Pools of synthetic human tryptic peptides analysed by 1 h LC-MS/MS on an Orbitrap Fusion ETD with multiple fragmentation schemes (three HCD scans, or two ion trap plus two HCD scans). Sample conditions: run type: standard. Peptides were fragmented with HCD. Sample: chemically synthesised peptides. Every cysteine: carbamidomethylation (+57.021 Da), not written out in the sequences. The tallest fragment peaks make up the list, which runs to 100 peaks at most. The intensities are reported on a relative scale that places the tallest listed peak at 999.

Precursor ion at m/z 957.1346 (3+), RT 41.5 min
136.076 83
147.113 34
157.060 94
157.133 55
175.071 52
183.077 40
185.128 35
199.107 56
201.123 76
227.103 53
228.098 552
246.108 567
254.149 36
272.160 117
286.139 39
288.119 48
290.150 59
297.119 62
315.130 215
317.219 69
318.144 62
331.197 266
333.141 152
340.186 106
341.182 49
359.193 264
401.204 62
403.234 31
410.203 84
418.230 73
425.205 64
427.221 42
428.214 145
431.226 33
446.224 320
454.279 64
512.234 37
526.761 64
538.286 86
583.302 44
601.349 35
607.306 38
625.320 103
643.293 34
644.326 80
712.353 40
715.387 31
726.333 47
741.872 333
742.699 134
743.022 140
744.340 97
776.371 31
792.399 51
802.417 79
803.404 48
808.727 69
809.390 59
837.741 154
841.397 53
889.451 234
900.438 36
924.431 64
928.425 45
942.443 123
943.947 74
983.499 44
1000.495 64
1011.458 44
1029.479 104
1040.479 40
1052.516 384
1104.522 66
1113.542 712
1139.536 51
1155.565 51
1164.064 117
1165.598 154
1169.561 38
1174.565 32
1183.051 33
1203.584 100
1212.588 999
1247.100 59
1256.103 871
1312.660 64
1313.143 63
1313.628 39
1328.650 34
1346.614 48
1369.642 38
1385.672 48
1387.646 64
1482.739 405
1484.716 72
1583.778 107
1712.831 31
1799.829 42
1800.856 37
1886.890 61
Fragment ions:
1212.588,y22++
1256.103,y23++
1113.542,y20++
246.108,b3
228.098,b3-H2O
1482.739,y13
1052.516,y9
741.872,y13++
446.224,b5
331.197,a4
359.193,b4
889.451,y8
1165.598,y10
428.214,b5-H2O
272.160,int SAI
1164.064,y21++
1583.778,y14
340.186,int PEI
625.320,int PTPEIS
1203.584,y22-H2O++
157.060,b2-H2O
538.286,int PTPEI
136.076,immonium Y
644.326,b7
802.417,y7
201.123,int IS
943.947,y17++
418.230,a5
1484.716,b15
317.219,y3
1104.522,y20-H2O++
454.279,y4
425.205,int PTPE
1312.660,y24++
1000.495,y18++
526.761,y9++
1387.646,b14
318.144,int PGY
1886.890,y17
1247.100,y23-H2O++
199.107,int PT
157.133,int AI-CO
227.103,int PE
175.071,b2
792.399,y14++
1155.565,y21-NH3++
341.182,b4-H2O
1385.672,y12
983.499,b10
583.302,y10++
427.221,int PEIS
286.139,int SPT
1369.642,b14-H2O
254.149,int SAI-H2O
900.438,y16++
185.128,int AI
601.349,y5
643.293,int PEISSE
1328.650,y11
147.113,y1
431.226,int PGYI
715.387,y6
1712.831,y15
Interpretation: SSAISPTPEISSETPGYIYSSNFHAVK
Certainty: 0.99
Modifications: none | Precursor mass error: +0.1 ppm | Precursor neutral mass: 2868.382 Da | Residues the ladder does not order: P8-E9, A25-V26